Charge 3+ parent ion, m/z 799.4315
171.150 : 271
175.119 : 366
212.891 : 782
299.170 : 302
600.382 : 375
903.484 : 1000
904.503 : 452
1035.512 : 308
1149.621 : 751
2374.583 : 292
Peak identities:
| m/z | ion |
|---|---|
| 175.119 | y1 |
| 600.382 | y5 |
| 903.484 | y8 |
| 1149.621 | y10 |
| 1035.512 | b12 |
| 171.150 | a2 |
| 299.170 | int VGAA |
Peptide candidates:
* VVGAAPAPDGAELVFVTSDAQLLR, probability 0.60
Observed mass: 2395.273 Da

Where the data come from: The analysed material came from Microbacterium sp. LEw-1055. Experimental condition: strain: Viu22. Digested with trypsin. Measurements were performed with Q Exactive HF as the instrument.